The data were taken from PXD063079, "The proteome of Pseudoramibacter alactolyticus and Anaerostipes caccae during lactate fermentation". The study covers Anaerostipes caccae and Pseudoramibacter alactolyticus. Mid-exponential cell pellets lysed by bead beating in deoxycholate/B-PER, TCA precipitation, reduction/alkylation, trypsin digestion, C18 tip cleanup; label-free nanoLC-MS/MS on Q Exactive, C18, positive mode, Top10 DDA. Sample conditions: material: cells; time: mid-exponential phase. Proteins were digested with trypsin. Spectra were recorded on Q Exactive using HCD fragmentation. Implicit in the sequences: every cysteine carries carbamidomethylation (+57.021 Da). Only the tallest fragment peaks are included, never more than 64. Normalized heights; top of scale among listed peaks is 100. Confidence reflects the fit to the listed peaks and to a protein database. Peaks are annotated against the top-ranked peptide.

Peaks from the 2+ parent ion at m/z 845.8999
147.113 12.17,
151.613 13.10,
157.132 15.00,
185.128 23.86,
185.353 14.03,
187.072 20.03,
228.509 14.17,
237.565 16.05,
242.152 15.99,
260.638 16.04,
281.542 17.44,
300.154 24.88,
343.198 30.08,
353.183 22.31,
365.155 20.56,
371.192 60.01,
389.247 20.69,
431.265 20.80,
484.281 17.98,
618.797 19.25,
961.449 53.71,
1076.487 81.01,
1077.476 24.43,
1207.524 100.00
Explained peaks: [(147.113, "y1 +K"), (431.265, "y5"), (961.449, "y10"), (1076.487, "y11 +D"), (1207.524, "y12 +M"), (185.128, "b2 +LA"), (242.152, "b3 +G"), (371.192, "b4 +E"), (484.281, "b5 +I"), (353.183, "b4-H2O"), (157.132, "a2"), (343.198, "a4"), (187.072, "internal GE"), (300.154, "internal GEI")]
Rank 1: LAGEIMDACNNAGGAVK
P(correct): 99%
Mods: only the fixed ones
Mass error: +2.2 ppm
Bond coverage: 8 of 16
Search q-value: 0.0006
Protein: Small ribosomal subunit protein uS7 (rpsG, E6MHN6)
Taxon: Pseudoramibacter alactolyticus
Order not shown by the fragments: L1-A2, A8-A12, G13-V16